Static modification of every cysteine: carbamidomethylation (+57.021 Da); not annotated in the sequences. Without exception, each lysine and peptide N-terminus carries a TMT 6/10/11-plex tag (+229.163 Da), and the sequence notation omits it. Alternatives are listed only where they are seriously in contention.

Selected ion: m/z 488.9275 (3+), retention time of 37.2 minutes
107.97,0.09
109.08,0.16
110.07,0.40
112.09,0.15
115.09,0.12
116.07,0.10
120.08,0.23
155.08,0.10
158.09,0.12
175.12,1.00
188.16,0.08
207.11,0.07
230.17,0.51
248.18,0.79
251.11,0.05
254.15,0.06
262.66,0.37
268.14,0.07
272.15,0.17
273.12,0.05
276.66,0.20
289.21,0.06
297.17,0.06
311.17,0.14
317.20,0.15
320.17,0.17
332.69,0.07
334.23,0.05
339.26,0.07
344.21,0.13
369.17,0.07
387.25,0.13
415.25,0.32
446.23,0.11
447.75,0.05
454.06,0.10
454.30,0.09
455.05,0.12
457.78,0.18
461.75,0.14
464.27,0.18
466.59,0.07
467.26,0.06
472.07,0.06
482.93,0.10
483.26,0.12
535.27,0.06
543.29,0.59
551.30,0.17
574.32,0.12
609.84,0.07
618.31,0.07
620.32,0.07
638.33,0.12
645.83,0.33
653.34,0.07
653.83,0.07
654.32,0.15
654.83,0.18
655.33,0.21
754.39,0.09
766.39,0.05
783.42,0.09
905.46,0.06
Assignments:
ion	m/z
y1	175.12
y5	543.29
whole tag	230.17
b10(2+)	645.83
immonium F	120.08
b2	464.27
b3	551.30
y5(2+)	272.15
immonium R-17	112.09
b1	317.20
b6(2+)	461.75
y1-17	158.09
b4	638.33
parent-17(3+)	483.26
y4	446.23
parent-18(3+)	482.93
b4-18	620.32
internal PGVD	369.17
b6-17	905.46
internal PGV	254.15
a1	289.21
y2-17	273.12
b5	766.39
Assignment: SFSSQRPGVDR
ID confidence: 0.99
Molecular formula: C59[13C]4H102N19[15N]O20; Theoretical neutral mass: 1463.7684 Da; Matched intensity: 45%; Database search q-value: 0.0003; Precursor neutral mass: 1463.761 Da

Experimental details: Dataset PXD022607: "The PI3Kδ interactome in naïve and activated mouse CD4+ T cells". The sample material stems from Mus musculus. Recorded for this sample: material: CD4+ T cell blasts; extract: streptavidin affinity purification; mixed: p110δ-AviTag vs control pull-down, unstimulated vs TCR-stimulated. The peptides come from proteins digested with trypsin. Peptides were fragmented with HCD and the spectra were recorded on Q Exactive Plus.